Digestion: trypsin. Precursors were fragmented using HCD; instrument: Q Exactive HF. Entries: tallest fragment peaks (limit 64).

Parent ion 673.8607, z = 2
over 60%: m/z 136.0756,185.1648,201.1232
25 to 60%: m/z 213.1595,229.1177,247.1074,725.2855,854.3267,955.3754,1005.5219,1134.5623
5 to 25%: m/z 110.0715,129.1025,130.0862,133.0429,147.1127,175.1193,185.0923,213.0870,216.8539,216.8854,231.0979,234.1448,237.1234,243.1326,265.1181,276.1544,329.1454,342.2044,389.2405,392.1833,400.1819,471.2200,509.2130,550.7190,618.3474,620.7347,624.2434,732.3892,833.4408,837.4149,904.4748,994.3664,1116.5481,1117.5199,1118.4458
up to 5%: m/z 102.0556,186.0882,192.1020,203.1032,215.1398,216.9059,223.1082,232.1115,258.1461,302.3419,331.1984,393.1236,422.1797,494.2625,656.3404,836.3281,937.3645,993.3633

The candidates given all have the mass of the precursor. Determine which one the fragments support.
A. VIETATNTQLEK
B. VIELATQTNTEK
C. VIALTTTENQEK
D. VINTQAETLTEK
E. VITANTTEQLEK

It's A: VIETATNTQLEK. Matched b and y ions by option: 11 for A, 6 for B, 4 for C, 4 for D and 5 for E.

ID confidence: very high, 99%
Fragment ions: 185.16 a2 | 213.16 b2 | 1134.56 y10 | 1005.52 y9 | 129.10 y1-H2O | 833.44 y7 | 147.11 y1 | 904.47 y8 | 1116.55 y10-H2O | 732.39 y6 | 618.35 y5 | 130.09 y1-NH3 | 342.20 b3 | 276.15 y2 | 389.24 y3 | 102.06 imm(E) | 258.15 y2-H2O | 494.26 y9-H2O 2+
Another precursor seems to contribute: DLYTETDSSC(cam)R [z=2] - 175.12 y1 | 229.12 b2 | 392.18 b3 | 422.18 y3 | 509.21 y4 | 624.24 y5 | 725.29 y6 | 854.33 y7 | 955.38 y8 | 1118.45 y9